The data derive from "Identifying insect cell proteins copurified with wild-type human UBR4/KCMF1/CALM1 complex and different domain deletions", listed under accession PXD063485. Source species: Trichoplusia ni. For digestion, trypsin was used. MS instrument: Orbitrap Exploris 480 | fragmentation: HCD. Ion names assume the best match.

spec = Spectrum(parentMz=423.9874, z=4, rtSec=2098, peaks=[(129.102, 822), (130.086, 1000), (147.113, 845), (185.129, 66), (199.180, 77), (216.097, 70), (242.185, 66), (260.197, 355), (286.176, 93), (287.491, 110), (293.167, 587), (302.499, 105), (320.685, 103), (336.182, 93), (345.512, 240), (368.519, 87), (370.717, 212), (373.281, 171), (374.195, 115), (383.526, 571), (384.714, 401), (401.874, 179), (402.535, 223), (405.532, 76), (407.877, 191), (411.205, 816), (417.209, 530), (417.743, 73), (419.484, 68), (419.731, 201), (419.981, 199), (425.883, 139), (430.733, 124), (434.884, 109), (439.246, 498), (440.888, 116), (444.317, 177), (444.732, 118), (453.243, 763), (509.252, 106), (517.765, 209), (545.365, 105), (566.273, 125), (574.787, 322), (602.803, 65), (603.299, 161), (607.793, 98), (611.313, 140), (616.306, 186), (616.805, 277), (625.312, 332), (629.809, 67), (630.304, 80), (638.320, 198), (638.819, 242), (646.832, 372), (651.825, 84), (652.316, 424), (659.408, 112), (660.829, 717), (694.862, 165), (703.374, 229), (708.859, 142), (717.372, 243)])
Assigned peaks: 147.113 y1 +K, 260.197 y2 +L, 373.281 y3 +L, 444.317 y4 +A, 545.365 y5 +T, 659.408 y6 +N, 320.685 b5 2+, 384.714 b6 2+ +Q, 453.243 b7 2+ +H, 302.499 b7 3+, 517.765 b8 2+ +E, 345.512 b8 3+, 574.787 b9 2+ +N, 383.526 b9 3+, 625.312 b10 2+ +T, 417.209 b10 3+, 660.829 b11 2+ +A, 440.888 b11 3+, 717.372 b12 2+ +L, 129.102 y1-H2O, 130.086 y1-NH3, 242.185 y2-H2O, 444.732 b7-NH3 2+, 509.252 b8-NH3 2+, 566.273 b9-NH3 2+, 616.306 b10-H2O 2+, 651.825 b11-H2O 2+, 652.316 b11-NH3 2+, 708.859 b12-NH3 2+, 419.484 prec-H2O 4+, 419.731 prec-NH3 4+, 185.129 int. AL, 216.097 int. NT, 286.176 int. TAL, 419.981 prec-NH3 4+ isotope, 616.805 b10-H2O 2+ isotope
Rank 1: [Carbamyl]-RGLRNQHENTALLK
How sure: likely